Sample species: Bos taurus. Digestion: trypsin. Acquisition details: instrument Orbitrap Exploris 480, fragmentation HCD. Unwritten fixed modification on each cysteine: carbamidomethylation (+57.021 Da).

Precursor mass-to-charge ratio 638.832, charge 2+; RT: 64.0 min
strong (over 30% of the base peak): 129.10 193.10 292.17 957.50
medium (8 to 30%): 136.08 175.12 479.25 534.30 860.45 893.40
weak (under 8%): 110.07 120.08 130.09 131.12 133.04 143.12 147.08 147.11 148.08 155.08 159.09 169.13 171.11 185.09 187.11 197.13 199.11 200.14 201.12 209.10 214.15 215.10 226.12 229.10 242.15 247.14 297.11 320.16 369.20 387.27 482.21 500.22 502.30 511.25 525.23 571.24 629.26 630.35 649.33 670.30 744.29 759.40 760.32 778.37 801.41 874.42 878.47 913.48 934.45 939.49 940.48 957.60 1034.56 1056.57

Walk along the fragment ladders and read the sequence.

A neutral mass of 1275.649 Da follows from the precursor at m/z 638.832 with charge 2+.

y ladder (C-terminus first), start = water + proton (19.018):
y1 175.12: +156.10 = R
y3 387.27: +212.15 = maybe L/I + V; order not shown
y4 502.30: +115.03 = D
y5 630.35: +128.05 = Q
y6 759.40: +129.05 = E
y7 860.45: +101.05 = T
y8 957.50: +97.05 = P
y9 1056.57: +99.07 = V
MH+ - last y ion: 220.09 = maybe G + Y; order not shown

Putting the steps together: [220.09]VPTEQD[212.15]R. This is not a full sequence.

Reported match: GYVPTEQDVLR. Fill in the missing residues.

Gap 220.09 -> GY (220.085)
Gap 212.15 -> VL (212.152)
Whole peptide: calculated 1275.646 Da, measured 1275.649.

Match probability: 0.99
Labelled peaks: {"y1 +R": 175.12, "y3 +VL": 387.27, "y4 +D": 502.30, "y5 +Q": 630.35, "y6 +E": 759.40, "y7 +T": 860.45, "y8 +P": 957.50, "y8 2+": 479.25, "y9 +V": 1056.57, "b3 +GYV": 320.16, "y8-H2O": 939.49, "y8-NH3": 940.48, "a2": 193.10, "a3": 292.17, "internal VP-CO": 169.13, "internal PT-CO": 171.11, "internal DV-CO": 187.11, "internal VP": 197.13, "internal PT": 199.11, "internal DV": 215.10, "internal PTEQD": 571.24, "internal PTEQDV": 670.30, "immonium Y": 136.08}